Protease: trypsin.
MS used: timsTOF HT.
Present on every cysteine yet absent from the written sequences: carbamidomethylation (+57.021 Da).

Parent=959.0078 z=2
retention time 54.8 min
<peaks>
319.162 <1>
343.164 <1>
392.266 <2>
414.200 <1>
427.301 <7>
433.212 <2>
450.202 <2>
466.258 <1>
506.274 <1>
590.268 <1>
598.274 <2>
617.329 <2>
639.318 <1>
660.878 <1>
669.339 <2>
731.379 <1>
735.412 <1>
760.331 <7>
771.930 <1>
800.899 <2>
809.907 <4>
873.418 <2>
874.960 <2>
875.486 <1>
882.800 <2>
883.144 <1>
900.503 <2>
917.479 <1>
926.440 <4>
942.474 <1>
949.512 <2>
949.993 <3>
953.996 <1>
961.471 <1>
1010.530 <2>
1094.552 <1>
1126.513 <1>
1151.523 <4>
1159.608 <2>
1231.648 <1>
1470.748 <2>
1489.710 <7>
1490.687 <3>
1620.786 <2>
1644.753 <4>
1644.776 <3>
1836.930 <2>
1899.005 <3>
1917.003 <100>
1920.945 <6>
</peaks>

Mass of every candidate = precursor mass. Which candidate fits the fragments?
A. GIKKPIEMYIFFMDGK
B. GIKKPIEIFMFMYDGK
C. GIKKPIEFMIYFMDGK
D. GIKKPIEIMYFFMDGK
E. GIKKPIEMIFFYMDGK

C, GIKKPIEFMIYFMDGK. Looking at matched b and y ions, we get 7 for A, 6 for B, 9 for C, 7 for D and 7 for E.

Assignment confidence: near certain
Ion assignments: y3+ (319.162); y4+ (450.202); y6+ (760.331); y7+ (873.418); y9+ (1151.523); y12+ (1490.687); y13++ (809.907); b4+ (427.301); b11++ (660.878); y13-H2O++ (800.899); precursor-H2O++ (949.993); precursor+ (1917.003)